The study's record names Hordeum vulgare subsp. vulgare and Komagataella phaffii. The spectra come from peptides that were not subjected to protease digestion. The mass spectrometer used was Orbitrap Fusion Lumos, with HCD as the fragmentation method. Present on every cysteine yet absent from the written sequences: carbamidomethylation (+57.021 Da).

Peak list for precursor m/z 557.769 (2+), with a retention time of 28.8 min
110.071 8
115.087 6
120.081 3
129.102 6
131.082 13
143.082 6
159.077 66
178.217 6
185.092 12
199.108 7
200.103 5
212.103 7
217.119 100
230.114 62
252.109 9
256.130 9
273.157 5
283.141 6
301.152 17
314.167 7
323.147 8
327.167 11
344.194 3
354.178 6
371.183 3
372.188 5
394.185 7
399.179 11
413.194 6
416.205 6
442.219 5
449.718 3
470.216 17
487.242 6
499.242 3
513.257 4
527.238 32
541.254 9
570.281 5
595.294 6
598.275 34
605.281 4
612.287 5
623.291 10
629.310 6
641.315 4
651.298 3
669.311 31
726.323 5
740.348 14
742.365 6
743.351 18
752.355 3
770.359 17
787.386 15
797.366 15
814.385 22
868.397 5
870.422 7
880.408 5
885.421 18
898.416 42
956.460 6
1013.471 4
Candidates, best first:
* TGAAAGGHFQPT	99%
PTMs: none
Molecular formula: C48H71N15O16
Theoretical neutral mass: 1113.5203 Da
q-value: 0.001
Residues the ladder does not order: T1-G2, P11-T12
Peak labels:
110.071 8 immonium H
115.087 6 int AA-CO
120.081 3 immonium F
129.102 6 ?
131.082 13 a2
143.082 6 int AA
159.077 66 b2
178.217 6 ?
185.092 12 ?
199.108 7 y2-H2O
200.103 5 int GAA
212.103 7 b3-H2O
217.119 100 y2
230.114 62 b3
252.109 9 int GGH
256.130 9 ?
273.157 5 a4
283.141 6 b4-H2O
301.152 17 b4
314.167 7 ?
323.147 8 int AGGH
327.167 11 y3-H2O
344.194 3 a5
354.178 6 b5-H2O
371.183 3 ?
372.188 5 b5
394.185 7 ?
399.179 11 y8-NH3++
413.194 6 int HFQ
416.205 6 ?
442.219 5 ?
449.718 3 ?
470.216 17 y10-NH3++
487.242 6 ?
499.242 3 ?
513.257 4 ?
527.238 32 ?
541.254 9 ?
570.281 5 ?
595.294 6 a8
598.275 34 ?
605.281 4 b8-H2O
612.287 5 ?
623.291 10 b8
629.310 6 y5
641.315 4 ?
651.298 3 ?
669.311 31 ?
726.323 5 y7-NH3
740.348 14 ?
742.365 6 a9
743.351 18 y7
752.355 3 b9-H2O
770.359 17 b9
787.386 15 ?
797.366 15 y8-NH3
814.385 22 y8
868.397 5 y9-NH3
870.422 7 a10
880.408 5 b10-H2O
885.421 18 y9
898.416 42 b10
956.460 6 y10
1013.471 4 ?